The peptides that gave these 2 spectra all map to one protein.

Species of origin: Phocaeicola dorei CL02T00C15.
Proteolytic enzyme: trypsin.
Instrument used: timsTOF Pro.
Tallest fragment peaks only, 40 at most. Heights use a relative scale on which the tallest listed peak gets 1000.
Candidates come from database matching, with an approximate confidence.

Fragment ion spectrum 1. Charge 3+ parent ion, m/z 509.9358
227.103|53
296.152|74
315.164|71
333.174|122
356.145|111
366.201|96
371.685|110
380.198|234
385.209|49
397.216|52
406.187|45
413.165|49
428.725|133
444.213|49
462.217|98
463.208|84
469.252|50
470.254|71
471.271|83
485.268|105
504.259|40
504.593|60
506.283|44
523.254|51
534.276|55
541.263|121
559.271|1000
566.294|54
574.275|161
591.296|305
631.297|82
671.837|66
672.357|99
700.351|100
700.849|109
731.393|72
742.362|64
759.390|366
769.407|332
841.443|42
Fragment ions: [(227.103, "internal-PE"), (296.152, "b6++"), (315.164, "y3-H2O"), (333.174, "y3"), (356.145, "internal-PEE"), (371.685, "b8-NH3++"), (380.198, "b8++"), (385.209, "y7++"), (397.216, "b4"), (413.165, "internal-PEEG"), (428.725, "b9++"), (444.213, "y4-H2O"), (462.217, "y4"), (469.252, "y9++"), (485.268, "b10++"), (504.259, "precursor-NH3+++"), (504.593, "precursor-NH3+++ 13C"), (506.283, "a5"), (534.276, "b5"), (541.263, "y5-H2O"), (559.271, "y5"), (566.294, "y11++"), (574.275, "b6-NH3"), (591.296, "b6"), (671.837, "y13++"), (672.357, "y6"), (700.351, "y14++"), (700.849, "y14++ 13C"), (731.393, "a8"), (742.362, "b8-NH3"), (759.390, "b8"), (769.407, "y7")]
Rank 1: KGPNHGPAPIPEEGK
Estimated probability: 99%

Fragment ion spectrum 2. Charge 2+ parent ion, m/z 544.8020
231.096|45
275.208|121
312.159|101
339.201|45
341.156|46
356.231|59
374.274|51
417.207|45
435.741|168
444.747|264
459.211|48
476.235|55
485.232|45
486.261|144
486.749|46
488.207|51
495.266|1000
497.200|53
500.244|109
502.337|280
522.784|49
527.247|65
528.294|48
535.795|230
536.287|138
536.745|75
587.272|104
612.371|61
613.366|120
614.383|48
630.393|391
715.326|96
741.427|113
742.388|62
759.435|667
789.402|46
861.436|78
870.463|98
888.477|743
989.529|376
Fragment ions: [(231.096, "internal-TE"), (275.208, "y2"), (312.159, "b3-H2O"), (356.231, "internal-GAVK"), (374.274, "y3"), (435.741, "y8-H2O++"), (444.747, "y8++"), (459.211, "b4"), (486.261, "y9-H2O++"), (486.749, "y9-NH3++"), (495.266, "y9++"), (502.337, "y5"), (535.795, "precursor-H2O++"), (536.287, "precursor-NH3++"), (587.272, "b5"), (613.366, "y6-NH3"), (630.393, "y6"), (715.326, "b7"), (741.427, "y7-H2O"), (759.435, "y7"), (870.463, "y8-H2O"), (888.477, "y8"), (989.529, "y9")]
Rank 1: VTEEQGAVKK
Estimated probability: 99%

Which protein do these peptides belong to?
Nitrogen-fixing protein NifU (CE91St7_28120, A0A076IJZ1).

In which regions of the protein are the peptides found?
KGPNHGPAPIPEEGK (15-29), VTEEQGAVKK (218-227).

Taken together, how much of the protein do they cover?
Of the 233 residues in the protein, the peptides cover 25, or 11%.